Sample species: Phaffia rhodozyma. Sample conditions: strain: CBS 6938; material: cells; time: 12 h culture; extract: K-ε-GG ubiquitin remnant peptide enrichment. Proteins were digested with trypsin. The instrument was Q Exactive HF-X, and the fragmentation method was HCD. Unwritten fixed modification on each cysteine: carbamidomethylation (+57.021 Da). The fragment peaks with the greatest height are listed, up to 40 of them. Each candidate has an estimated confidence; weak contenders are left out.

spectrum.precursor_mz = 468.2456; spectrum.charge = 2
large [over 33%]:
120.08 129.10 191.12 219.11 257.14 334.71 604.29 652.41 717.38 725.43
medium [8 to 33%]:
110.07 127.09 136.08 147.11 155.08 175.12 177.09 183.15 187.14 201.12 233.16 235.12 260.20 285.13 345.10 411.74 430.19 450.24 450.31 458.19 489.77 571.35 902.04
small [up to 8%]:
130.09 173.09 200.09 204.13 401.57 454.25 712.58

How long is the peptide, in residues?
Residue count: 9.

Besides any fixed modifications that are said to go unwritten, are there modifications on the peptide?
None to report.

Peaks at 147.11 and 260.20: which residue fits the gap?
The gap is 113.09, which matches leucine or isoleucine (L/I), residue mass 113.08.

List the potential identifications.
AFIGGDDLK
Confidence: 0.99

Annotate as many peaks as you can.
y1 +K 147.11; y2 +L 260.20; y6 604.29; y7 +I 717.38; b2 +AF 219.11; y1-H2O 129.10; y1-NH3 130.09; a2 191.12; internal-GGDD 345.10; immonium F 120.08

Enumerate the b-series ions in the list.
b2.

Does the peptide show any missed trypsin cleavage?
None.

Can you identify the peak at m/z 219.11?
That's b2 at m/z 219.11, in other words the first 2 residues (AF), charge 1+.